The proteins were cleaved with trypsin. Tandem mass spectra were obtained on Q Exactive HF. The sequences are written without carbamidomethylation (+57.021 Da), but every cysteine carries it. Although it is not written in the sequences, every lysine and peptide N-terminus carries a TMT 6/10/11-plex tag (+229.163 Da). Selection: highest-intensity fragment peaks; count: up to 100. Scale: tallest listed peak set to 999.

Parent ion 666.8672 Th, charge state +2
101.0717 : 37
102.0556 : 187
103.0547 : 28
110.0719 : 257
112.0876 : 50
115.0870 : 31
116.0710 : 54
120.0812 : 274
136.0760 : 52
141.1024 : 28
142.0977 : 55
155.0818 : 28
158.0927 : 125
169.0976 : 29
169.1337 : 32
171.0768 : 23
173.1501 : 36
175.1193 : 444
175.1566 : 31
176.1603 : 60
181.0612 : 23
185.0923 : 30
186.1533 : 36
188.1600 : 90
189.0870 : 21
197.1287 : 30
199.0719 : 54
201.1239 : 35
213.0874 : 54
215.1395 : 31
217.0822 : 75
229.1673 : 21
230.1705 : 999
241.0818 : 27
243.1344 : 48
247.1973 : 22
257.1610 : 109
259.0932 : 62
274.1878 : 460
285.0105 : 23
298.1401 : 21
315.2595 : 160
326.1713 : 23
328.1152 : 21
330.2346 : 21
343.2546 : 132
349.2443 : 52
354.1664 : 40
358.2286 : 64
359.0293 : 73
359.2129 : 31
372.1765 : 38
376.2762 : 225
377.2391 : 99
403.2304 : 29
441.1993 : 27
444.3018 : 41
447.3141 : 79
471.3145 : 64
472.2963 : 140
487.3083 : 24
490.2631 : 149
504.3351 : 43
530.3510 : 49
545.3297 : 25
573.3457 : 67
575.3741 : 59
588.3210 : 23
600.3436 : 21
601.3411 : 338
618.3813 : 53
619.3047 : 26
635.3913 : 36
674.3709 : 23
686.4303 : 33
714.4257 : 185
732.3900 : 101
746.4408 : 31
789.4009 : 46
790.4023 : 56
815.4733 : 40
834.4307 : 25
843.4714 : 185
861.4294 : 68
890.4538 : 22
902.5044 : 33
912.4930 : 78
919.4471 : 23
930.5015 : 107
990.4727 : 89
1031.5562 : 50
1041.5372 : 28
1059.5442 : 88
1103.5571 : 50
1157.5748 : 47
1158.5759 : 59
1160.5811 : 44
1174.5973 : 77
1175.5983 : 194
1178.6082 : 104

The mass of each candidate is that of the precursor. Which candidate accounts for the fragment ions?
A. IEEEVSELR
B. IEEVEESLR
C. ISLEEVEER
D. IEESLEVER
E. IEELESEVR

E

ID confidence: high
Peak annotations:
230.1705 whole tag
274.1878 y2
175.1193 y1
601.3411 b3
102.0556 E immonium
714.4257 b4
843.4714 b5
315.2595 a1
490.2631 y4
472.2963 b2
343.2546 b1
158.0927 y1-NH3
257.1610 y2-NH3
930.5015 b6
732.3900 y6
990.4727 y8
1059.5442 b7
912.4930 b6-H2O
861.4294 y7
573.3457 a3
112.0876 R-NH3 immonium
444.3018 a2
354.1664 int(EEL-H2O)
815.4733 a5
372.1765 int(EEL)
686.4303 a4
902.5044 a6
403.2304 y3
1041.5372 b7-H2O
619.3047 y5